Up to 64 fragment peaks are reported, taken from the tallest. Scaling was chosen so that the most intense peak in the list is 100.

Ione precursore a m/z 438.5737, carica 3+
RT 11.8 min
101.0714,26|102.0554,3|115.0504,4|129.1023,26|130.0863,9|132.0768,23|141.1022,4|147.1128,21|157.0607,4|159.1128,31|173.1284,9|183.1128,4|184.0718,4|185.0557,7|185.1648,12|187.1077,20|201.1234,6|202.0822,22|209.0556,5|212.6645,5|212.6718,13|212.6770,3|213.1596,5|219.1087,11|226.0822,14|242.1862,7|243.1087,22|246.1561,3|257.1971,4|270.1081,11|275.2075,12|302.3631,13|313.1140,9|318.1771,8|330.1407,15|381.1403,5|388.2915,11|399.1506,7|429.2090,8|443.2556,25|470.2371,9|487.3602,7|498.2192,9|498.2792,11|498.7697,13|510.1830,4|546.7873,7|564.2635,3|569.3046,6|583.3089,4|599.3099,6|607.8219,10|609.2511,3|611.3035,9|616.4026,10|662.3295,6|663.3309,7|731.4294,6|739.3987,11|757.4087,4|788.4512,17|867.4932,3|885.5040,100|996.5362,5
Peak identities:
101.0714: imm(Q)
102.0554: imm(E)
129.1023: y1-H2O
130.0863: y1-NH3
147.1128: y1
159.1128: a2
184.0718: int(SN-H2O)
185.1648: int(VL-CO)
187.1077: b2
202.0822: int(SN)
213.1596: int(VL)
242.1862: int(LK)
243.1087: int(NQ)
257.1971: y2-H2O
270.1081: int(PGD)
275.2075: y2
330.1407: int(SNQ)
388.2915: y3
399.1506: int(PGDE)
429.2090: b4
443.2556: y8^2
487.3602: y4
498.2192: int(PGDEV)
498.2792: y9-H2O^2
498.7697: y9-NH3^2
599.3099: y11-NH3^2
607.8219: y11^2
611.3035: int(PGDEVL)
616.4026: y5
731.4294: y6
788.4512: y7
867.4932: y8-H2O
885.5040: y8
996.5362: y9-NH3
Plausible peptides:
1. VSNQPGDEVLKK (very strong)
PTMs: none; Chemical formula: C56H96N16O20; Backbone bonds with an ion: 10 of 11

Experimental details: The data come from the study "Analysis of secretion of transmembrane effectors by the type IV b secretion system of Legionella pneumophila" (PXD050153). Organism: Legionella pneumophila. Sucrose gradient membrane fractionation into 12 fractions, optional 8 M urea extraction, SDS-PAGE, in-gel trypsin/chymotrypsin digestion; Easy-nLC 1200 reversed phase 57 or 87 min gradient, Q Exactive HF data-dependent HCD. For digestion, trypsin was used. The fragments were produced by HCD.